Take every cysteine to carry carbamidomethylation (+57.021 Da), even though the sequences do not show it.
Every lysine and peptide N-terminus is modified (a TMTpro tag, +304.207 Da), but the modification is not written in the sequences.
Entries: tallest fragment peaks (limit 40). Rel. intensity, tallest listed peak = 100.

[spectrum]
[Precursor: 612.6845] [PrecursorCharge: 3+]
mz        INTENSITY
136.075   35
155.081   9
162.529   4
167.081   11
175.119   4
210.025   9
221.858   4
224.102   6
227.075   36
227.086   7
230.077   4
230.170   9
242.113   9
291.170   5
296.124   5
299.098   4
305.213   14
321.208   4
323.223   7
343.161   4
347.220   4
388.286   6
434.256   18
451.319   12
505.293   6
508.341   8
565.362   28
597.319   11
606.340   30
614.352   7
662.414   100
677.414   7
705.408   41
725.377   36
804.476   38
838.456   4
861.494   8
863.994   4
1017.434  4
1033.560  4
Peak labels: y_1 +K at 451.319, y_2 +G at 508.341, y_3 +G at 565.362, y_4 +P at 662.414, b_1 +E at 434.256, b_2 +A at 505.293, b_3 +T at 606.340, b_4 +V at 705.408, b_5 +V at 804.476, b_6 +G at 861.494, a_4 at 677.414, int GP at 155.081, int GPS-H2O at 224.102, int GPS at 242.113, intact tag at 305.213
Proposed peptide: EATVVGPSEPGGK (prob. 99%)
Chemical formula: C68[13C]14H136N16[15N]4O26; Monoisotopic mass: 1835.0286 Da; Intensity explained: 59%; Bonds covered: 10 of 12; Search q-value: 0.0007; Observed mass: 1835.032 Da; Stretches of unproven order: P7-E9

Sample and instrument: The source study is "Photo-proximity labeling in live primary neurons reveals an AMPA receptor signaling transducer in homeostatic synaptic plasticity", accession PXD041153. The analysed material came from Rattus norvegicus. The sample: material: primary neurons. The peptides come from proteins digested with trypsin. Run on Orbitrap Exploris 480. Where isotope peaks gave a fragment's charge, it was converted to its singly charged m/z.